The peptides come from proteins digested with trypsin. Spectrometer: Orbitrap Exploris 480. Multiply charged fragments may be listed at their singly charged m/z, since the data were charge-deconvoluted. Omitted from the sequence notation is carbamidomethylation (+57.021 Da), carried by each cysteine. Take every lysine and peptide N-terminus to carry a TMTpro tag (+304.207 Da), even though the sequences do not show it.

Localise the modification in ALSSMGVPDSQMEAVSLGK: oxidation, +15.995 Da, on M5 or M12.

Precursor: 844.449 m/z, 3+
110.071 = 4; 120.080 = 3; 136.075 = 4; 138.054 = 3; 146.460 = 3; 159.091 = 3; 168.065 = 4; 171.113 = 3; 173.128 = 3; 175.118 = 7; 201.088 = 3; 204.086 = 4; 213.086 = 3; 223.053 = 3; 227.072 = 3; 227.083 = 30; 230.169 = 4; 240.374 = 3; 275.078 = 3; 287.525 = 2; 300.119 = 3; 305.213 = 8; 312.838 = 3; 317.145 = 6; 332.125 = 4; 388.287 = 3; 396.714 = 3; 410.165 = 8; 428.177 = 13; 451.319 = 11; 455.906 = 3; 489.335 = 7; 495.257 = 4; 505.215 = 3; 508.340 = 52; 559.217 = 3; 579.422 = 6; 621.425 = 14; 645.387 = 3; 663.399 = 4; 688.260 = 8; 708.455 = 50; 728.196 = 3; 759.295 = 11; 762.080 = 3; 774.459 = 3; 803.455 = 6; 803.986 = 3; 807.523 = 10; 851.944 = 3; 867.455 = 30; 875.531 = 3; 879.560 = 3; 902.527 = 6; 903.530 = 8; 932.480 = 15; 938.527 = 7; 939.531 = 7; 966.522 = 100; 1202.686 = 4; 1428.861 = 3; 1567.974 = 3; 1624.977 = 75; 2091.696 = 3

A fit to b6 at 867.455 and b7 at 966.522 is obtained with M5 and not with M12. It is on M5, making the peptide ALSSM[Oxidation]GVPDSQMEAVSLGK.

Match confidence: 0.99
Ions assigned:
- b7, 966.522
- y2, 508.340
- y4, 708.455
- b6, 867.455
- y3, 621.425
- int. PDSQ, 428.177
- y1, 451.319
- y5, 807.523
- tag ion, 305.213
- int. PDSQME, 688.260
- b2, 489.335
- a7 13C, 939.531
- a7, 938.527
- b6-64, 803.455
- b7-64, 902.527
- int. MEA, 332.125
- b4, 663.399
- int. PD, 213.086
- int. PDSQM, 559.217
- b4-18, 645.387
- int. AV, 171.113
- int. PDS, 300.119
- int. EA, 201.088